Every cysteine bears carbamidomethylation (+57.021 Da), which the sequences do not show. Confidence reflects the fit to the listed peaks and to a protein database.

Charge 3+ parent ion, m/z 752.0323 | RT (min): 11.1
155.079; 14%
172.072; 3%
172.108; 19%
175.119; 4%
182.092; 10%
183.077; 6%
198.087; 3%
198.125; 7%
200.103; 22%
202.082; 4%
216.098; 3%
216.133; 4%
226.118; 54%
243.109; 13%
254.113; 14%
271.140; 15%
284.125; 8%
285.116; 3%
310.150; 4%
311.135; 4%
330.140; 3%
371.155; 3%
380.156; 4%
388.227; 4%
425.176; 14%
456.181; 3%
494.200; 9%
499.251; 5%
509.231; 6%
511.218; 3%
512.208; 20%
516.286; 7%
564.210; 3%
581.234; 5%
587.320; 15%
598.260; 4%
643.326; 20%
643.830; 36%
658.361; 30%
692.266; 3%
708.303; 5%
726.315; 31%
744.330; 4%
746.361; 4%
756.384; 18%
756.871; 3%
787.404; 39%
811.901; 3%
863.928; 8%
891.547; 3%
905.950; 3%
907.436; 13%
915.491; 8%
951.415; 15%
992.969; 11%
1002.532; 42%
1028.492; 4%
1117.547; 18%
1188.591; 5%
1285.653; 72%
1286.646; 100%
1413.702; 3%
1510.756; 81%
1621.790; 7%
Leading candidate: QAAGNSSQPQPADSKEAAQAAAR
Reliability: 99%
Modified residues: none
Molecular formula: C90H148N32O36
Error: +0.7 ppm
Cleavages seen: 15 of 22
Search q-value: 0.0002
Protein: non-specific serine/threonine protein kinase (SMACR_01363, A0A8S8ZYD9)
Protein positions: 307-329
Taxon: Sordaria macrospora
Order not shown by the fragments: Q1-A2, G4-Q8
Explained peaks: 1286.646 y13 13C | 1510.756 y15 | 1285.653 y13 | 226.118 int. QP | 1002.532 y10 | 787.404 y8 | 726.315 b8-H2O | 658.361 y7 | 200.103 b2 | 643.326 y13^2 | 512.208 b6-NH3 | 172.108 a2 | 1117.547 y11 | 587.320 y6 | 951.415 b10-H2O | 271.140 b3 | 425.176 b5-NH3 | 254.113 b3-NH3 | 243.109 int. AGN | 182.092 b2-H2O | 284.125 int. PAD | 915.491 y9 | 1621.790 y16-NH3 | 516.286 y5 | 198.125 int. QP-CO | 183.077 b2-NH3 | 509.231 int. PQPAD | 499.251 int. PADSK | 1188.591 y12 | 598.260 b7-H2O | 175.119 y1 | 746.361 precursor-NH3^3 | 311.135 b4-NH3 | 388.227 y4 | 744.330 b8 | 216.133 int. SK | 202.082 int. NS | 310.150 b4-H2O | 511.218 b6-H2O | 1413.702 y14 | 216.098 int. SQ | 198.087 int. SQ-H2O | 330.140 int. AGNS | 172.072 int. GN | 371.155 int. PADS

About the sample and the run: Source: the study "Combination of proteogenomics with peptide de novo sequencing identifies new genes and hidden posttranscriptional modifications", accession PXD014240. The sample originates from Sordaria macrospora. Experimental condition: strain: R19027 (wild type); genotype: wild type; genome: PRJNA391581; material: mycelium; time: 7 days; medium: BMM liquid medium; method: trypsin digestion, pH 8. The peptides result from digestion with trypsin.